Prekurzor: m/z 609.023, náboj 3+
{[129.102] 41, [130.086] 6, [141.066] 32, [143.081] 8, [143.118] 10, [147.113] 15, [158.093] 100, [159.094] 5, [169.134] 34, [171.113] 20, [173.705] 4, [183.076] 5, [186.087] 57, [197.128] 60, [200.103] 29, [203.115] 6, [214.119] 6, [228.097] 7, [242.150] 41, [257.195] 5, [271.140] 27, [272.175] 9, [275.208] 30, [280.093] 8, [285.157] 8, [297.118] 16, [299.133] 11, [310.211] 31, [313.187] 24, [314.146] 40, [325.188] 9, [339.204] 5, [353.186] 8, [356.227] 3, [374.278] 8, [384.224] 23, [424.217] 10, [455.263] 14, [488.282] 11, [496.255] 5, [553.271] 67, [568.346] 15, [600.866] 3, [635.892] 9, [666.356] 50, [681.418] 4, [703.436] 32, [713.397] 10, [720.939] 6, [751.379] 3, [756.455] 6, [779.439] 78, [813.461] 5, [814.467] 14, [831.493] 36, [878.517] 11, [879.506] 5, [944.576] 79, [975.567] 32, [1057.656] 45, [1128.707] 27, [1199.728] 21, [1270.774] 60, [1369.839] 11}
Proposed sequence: NAQAAVAAALLQSELVKK - 0.99
Chemical formula: C80H141N23O25 | Theoretical neutral mass: 1824.0469 Da | Explained intensity: 59% | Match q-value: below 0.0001 | Protein's organism: Nitrososphaera viennensis | Measured neutral mass: 1824.047 Da
Fragment annotation: 129.10 is y1-H2O; 130.09 is y1-NH3; 143.08 is internal AA; 143.12 is internal AV-CO; 147.11 is y1; 158.09 is a2; 171.11 is internal AV; 186.09 is b2; 200.10 is internal AQ; 214.12 is internal AAA; 242.15 is internal LQ; 257.20 is y2-H2O; 271.14 is internal AQA; 275.21 is y2; 297.12 is b3-NH3; 313.19 is internal AAVA; 314.15 is b3; 374.28 is y3; 635.89 is y12^2+; 703.44 is y6; 720.94 is y14^2+; 751.38 is b9-NH3; 756.46 is y15^2+; 814.47 is y7-NH3; 831.49 is y7; 944.58 is y8; 1057.66 is y9; 1128.71 is y10; 1199.73 is y11; 1270.77 is y12; 1369.84 is y13

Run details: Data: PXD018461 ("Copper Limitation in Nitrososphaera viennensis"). Species sampled: Nitrososphaera viennensis EN76. The study examines how the soil ammonia-oxidizing archaeon Nitrososphaera viennensis responds to copper limitation induced by the chelator TETA. Transcriptomics compared copper-limited and copper-replete cultures. Proteomics covered only two copper-limited cultures harvested on day 13, with no control proteomes. Sample conditions: strain: EN76; material: cells; treatment: copper limitation (TETA chelator); time: 13 days; extract: TRIzol protein extract. Protease: trypsin. Acquired on Q Exactive Plus. Fragment m/z values are singly charged equivalents where a charge could be assigned, and as recorded otherwise.